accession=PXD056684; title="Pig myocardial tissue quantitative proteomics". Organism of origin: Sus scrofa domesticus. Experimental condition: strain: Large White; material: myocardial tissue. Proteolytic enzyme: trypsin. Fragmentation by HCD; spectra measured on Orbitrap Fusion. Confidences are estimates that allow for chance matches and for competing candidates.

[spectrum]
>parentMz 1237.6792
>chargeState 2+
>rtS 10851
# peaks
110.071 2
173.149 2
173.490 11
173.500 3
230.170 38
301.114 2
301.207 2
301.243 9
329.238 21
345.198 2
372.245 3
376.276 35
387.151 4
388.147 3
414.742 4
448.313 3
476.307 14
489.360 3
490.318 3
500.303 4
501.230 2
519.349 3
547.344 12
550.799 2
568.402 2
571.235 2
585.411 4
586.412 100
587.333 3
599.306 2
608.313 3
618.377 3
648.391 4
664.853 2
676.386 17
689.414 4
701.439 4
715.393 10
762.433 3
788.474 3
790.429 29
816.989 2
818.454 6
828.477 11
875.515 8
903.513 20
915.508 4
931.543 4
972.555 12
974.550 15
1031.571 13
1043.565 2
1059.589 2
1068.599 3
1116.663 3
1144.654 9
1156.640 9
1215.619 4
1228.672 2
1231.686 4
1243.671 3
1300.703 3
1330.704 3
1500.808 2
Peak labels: 376.28 [y1] | 489.36 [y2] | 586.41 [y3] | 701.44 [y4] | 788.47 [y5] | 972.56 [y7] | 1059.59 [y8] | 1156.64 [y9] | 1243.67 [y10] | 1330.70 [y11] | 1500.81 [y13] | 329.24 [b1] | 476.31 [b2] | 547.34 [b3] | 676.39 [b4] | 790.43 [b5] | 903.51 [b6] | 974.55 [b7] | 1031.57 [b8] | 1144.65 [b9] | 1231.69 [b10] | 568.40 [y3-18] | 1300.70 [b11-18] | 301.24 [a1] | 448.31 [a2] | 519.35 [a3] | 648.39 [a4] | 762.43 [a5] | 875.52 [a6] | 1116.66 [a9] | 1228.67 [prec-18^2] | 387.15 [PSSD internal] | 571.24 [PSPSSD internal] | 230.17 [whole tag]
Possible peptides:
#1 [+229.1629]-VFAENLAGLSSPSPSSDPIK[+229.1629] [very high]
Explained intensity: 79%
Bond coverage: 18 of 19
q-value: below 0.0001
Precursor neutral mass: 2473.344 Da
Residues the ladder does not order: P14-S15
Probable co-eluting peptide: [+229.1629]-AAQSQLSQGDLVVAIDGVNTDTMTHLEAQNK[+229.1629] (3+), giving 372.25 [b2] | 490.32 [y2] | 500.30 [b3] | 587.33 [b4] | 618.38 [y3] | 689.41 [y4] | 715.39 [b5] | 818.45 [y5] | 828.48 [b6] | 915.51 [b7] | 931.54 [y6] | 1043.57 [b8] | 1068.60 [y7] | 1215.62 [b10]